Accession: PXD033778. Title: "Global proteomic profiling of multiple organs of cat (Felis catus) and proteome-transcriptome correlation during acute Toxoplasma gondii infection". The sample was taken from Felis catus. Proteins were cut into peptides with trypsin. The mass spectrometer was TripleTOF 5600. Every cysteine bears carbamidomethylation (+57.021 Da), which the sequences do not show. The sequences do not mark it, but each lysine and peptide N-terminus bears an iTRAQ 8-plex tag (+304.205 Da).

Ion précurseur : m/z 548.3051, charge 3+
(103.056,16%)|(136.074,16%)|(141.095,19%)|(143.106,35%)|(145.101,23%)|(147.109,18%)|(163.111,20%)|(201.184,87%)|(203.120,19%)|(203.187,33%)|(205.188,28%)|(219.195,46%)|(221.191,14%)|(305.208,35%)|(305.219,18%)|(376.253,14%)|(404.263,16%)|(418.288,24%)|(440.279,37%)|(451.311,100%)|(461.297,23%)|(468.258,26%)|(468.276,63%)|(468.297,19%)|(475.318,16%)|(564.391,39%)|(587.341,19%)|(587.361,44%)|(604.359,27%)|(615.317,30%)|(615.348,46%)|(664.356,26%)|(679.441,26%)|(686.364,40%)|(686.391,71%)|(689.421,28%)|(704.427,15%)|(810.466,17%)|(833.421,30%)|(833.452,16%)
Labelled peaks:
451.311 → y1
564.391 → y2
679.441 → y3
810.466 → y4
468.276 → b1
615.348 → b2
686.391 → b3
833.452 → b4
440.279 → a1
587.341 → a2
136.074 → imm. Y
Proposed sequence: YFAFMDLK
ID confidence: 99%
Theoretical neutral mass: 1641.9050 Da
Precursor mass error: -7.0 ppm
Bond coverage: 7 of 7
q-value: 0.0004
Protein: Nucleoporin 210 (NUP210, A0ABI7XEN2)
Position in protein: 1069-1076
Neutral mass: 1641.893 Da